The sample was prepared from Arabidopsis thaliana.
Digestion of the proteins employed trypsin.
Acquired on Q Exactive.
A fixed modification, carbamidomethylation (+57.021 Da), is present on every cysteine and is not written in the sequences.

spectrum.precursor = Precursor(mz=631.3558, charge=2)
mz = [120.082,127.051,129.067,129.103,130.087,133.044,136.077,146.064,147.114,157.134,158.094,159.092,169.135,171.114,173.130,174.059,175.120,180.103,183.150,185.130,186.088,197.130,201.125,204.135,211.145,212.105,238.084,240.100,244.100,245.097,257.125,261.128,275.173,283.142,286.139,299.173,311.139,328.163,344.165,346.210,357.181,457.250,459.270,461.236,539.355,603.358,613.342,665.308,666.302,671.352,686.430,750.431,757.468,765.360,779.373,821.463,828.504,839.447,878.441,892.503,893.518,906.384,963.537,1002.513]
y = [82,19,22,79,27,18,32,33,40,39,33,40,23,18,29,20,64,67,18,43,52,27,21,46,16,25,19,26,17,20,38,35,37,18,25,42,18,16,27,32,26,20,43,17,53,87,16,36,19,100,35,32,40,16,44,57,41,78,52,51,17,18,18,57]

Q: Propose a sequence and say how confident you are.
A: LANAAAFPM[+15.9949]VLK [near certain]

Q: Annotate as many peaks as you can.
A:
147.114,y1 +K
603.358,y5
750.431,y6 +F
821.463,y7 +A
892.503,y8 +A
963.537,y9 +A
185.130,b2 +LA
299.173,b3 +N
1002.513,b10
129.103,y1-H2O
130.087,y1-NH3
539.355,y5-CH4SO
686.430,y6-CH4SO
757.468,y7-CH4SO
828.504,y8-CH4SO
839.447,b9-CH4SO
157.134,a2
257.125,internal ANA
328.163,internal ANAA
344.165,internal PM[+15.9949]V
457.250,internal PM[+15.9949]VL
120.082,immonium F